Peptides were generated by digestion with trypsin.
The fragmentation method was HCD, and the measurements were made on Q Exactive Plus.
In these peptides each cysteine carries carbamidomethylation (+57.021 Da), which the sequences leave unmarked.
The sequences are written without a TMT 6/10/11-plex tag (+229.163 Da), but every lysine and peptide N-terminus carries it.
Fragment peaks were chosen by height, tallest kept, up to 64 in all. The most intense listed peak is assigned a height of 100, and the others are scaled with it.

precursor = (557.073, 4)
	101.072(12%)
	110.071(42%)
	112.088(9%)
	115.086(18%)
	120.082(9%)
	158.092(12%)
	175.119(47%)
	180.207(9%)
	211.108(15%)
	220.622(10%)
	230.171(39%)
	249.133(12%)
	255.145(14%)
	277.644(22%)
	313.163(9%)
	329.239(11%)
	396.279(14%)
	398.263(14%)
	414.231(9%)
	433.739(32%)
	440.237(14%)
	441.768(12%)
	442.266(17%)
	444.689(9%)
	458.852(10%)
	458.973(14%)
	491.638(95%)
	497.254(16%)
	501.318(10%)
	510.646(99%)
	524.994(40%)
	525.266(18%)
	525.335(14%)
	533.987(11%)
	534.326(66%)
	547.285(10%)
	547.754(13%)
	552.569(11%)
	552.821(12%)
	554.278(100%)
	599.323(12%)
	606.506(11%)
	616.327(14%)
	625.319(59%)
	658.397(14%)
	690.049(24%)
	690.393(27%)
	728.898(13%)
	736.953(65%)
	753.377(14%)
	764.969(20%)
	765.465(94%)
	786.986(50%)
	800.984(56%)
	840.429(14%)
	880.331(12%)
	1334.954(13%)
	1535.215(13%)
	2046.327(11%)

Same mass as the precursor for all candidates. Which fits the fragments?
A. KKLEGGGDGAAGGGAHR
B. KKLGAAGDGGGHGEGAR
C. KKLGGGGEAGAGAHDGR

A
The b and y ions that match come to 17 for A, 1 for B and 1 for C.

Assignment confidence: 99%
Matched peaks: immonium H (110.071), immonium R-17 (112.088), y1-17 (158.092), y1 (175.119), y4^2 (220.622), intact tag (230.171), y5^2 (249.133), y6^2 (277.644), y7^2 (313.163), b4^3 (396.279), y4 (440.237), b8^3 (491.638), y5 (497.254), b9^3 (510.646), b10^3 (534.326), prec-18^4 (552.569), prec-17^4 (552.821), y6 (554.278), y7 (625.319), b8^2 (736.953), y9 (753.377), b9^2 (765.465), b10^2 (800.984)